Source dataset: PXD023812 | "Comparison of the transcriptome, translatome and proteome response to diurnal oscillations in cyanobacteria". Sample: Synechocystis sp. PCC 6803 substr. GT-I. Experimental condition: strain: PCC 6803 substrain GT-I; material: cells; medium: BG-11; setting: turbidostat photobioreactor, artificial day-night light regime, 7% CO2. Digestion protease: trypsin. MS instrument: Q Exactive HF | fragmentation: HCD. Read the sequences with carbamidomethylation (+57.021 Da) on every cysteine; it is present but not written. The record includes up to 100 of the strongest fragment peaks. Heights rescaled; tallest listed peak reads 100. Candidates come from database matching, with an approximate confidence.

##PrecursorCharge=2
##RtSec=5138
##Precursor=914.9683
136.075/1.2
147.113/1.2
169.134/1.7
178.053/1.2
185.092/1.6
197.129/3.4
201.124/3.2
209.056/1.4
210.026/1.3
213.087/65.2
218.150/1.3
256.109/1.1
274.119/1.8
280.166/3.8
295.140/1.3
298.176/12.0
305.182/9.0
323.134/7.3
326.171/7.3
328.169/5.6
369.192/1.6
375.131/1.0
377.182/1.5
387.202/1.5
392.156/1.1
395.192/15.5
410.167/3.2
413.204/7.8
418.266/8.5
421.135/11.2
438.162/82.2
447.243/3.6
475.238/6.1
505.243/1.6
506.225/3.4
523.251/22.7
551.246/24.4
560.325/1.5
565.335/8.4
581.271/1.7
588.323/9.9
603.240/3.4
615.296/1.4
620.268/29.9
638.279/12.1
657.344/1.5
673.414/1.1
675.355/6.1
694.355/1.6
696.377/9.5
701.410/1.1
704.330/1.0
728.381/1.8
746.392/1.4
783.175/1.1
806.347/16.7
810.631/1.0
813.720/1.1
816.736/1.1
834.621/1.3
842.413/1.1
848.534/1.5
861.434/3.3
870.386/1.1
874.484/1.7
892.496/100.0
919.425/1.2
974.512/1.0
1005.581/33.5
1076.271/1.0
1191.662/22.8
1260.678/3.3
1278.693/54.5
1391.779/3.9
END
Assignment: [Gln->pyro-Glu]-QNPDISWIPVMFLSAK (99%)
Formula: C86H129N19O23S
Cleavages seen: 12 of 15
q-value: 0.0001
Protein match: NarL subfamily (slr1909, P73104)
Neutral mass: 1827.922 Da
Residues the ladder does not order: Q1-P3, P9-V10
Ion assignments:
- y1+, 147.113
- internal PV-CO, 169.134
- internal PD-CO, 185.092
- internal PV, 197.129
- y2-NH3+, 201.124
- b2-NH3+, 209.056
- internal PD, 213.087
- y2+, 218.150
- internal SW-H2O, 256.109
- internal SW, 274.119
- a3+, 295.140
- y3+, 305.182
- b3+, 323.134
- internal PDI, 326.171
- internal PVM, 328.169
- internal ISW-H2O, 369.192
- internal ISW, 387.202
- a4+, 410.167
- internal PDIS, 413.204
- y4+, 418.266
- b4-NH3+, 421.135
- b4+, 438.162
- internal PVMF, 475.238
- a5+, 523.251
- b5+, 551.246
- y5+, 565.335
- internal PVMFL, 588.323
- b6-H2O+, 620.268
- b6+, 638.279
- internal PVMFLS, 675.355
- y6+, 696.377
- b7-H2O+, 806.347
- y8-H2O+, 874.484
- y8+, 892.496
- b8-H2O+, 919.425
- y9+, 1005.581
- y10+, 1191.662
- y11-H2O+, 1260.678
- y11+, 1278.693
- y12+, 1391.779